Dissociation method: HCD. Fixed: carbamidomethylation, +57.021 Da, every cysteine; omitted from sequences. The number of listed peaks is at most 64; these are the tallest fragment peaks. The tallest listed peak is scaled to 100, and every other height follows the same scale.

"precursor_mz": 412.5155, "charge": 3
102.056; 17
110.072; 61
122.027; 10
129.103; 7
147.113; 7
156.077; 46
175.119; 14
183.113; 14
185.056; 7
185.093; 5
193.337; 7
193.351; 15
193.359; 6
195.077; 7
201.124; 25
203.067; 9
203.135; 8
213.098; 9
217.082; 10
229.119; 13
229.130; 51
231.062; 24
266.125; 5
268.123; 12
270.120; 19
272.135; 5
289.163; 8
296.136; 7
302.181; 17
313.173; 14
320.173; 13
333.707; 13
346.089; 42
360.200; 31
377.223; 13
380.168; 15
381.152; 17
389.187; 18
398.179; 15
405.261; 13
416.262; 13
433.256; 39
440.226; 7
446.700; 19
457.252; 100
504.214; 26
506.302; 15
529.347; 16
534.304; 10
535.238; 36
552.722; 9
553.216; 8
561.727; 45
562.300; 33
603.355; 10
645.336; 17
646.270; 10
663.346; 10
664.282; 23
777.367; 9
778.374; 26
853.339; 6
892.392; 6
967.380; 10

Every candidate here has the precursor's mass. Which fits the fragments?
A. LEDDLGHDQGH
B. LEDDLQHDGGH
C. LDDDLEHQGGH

LDDDLEHQGGH, listed as C. Matched b and y ions: 3 for A, 4 for B and 14 for C.

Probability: 0.99
Peak labels: 110.07 imm H; 156.08 y(1); 561.73 y(10)(2+); 346.09 DDD internal; 535.24 y(5); 504.21 y(9)(2+); 201.12 a(2); 664.28 y(6); 446.70 y(8)(2+); 270.12 y(3); 389.19 y(7)(2+); 102.06 imm E; 381.15 y(4)-NH3; 380.17 y(4)-H2O; 398.18 y(4); 229.12 b(2); 268.12 y(5)(2+); 646.27 y(6)-H2O; 213.10 y(2); 552.72 y(10)-H2O(2+); 777.37 y(7); 553.22 y(10)-NH3(2+); 892.39 y(8)